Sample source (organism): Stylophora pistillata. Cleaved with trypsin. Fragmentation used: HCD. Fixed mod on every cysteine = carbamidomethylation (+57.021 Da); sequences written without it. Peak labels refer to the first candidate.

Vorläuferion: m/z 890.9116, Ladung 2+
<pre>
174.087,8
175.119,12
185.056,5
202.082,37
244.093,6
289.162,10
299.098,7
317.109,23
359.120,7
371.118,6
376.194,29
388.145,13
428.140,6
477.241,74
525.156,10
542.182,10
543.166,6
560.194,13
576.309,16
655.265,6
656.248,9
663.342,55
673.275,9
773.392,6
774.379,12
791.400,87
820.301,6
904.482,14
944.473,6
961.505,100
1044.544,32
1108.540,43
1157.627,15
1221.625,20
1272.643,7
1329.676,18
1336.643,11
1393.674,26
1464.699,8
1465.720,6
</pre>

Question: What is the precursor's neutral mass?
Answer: The calculation (m/z − 1.00728) × 2 returns 1779.809 Da.

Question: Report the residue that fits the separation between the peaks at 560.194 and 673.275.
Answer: A difference of 113.081 is observed; it matches leucine or isoleucine (L/I), residue mass 113.084.

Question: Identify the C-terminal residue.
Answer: It is arginine (R).

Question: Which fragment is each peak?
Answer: y9 = 961.505, y7 = 791.400, y4 = 477.241, y6 = 663.342, y10 = 1108.540, b2 = 202.082, y10-CH4SO = 1044.544, y3 = 376.194, y13 = 1393.674, b3 = 317.109, y11 = 1221.625, y13-CH4SO = 1329.676, y5 = 576.309, y11-CH4SO = 1157.627, y8 = 904.482, b4 = 388.145, b6 = 560.194, y1 = 175.119, y7-NH3 = 774.379, y12 = 1336.643, y2 = 289.162, b6-H2O = 542.182, b7-NH3 = 656.248, b7 = 673.275, y14 = 1464.699, a2 = 174.087, int. DAGD = 359.120, b3-H2O = 299.098, y7-H2O = 773.392, int. DAG = 244.093, y9-NH3 = 944.473, b7-H2O = 655.265, b6-NH3 = 543.166, b5-NH3 = 428.140, b4-NH3 = 371.118, b2-NH3 = 185.056

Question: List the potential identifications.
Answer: NSDAGDLM[Oxidation]GIQSVTSNR (prob. 99%)

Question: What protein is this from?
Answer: Uncharacterized protein (AWC38_SpisGene4530, A0A2B4SL97), residues 508 to 524.

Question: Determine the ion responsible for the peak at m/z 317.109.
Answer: m/z 317.109: b3, the first 3 residues (NSD), charge 1+.

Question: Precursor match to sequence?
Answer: Error +1.6 ppm vs. calculated m/z 890.9101.

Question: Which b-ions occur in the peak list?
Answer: b2, b3, b4, b6 and b7.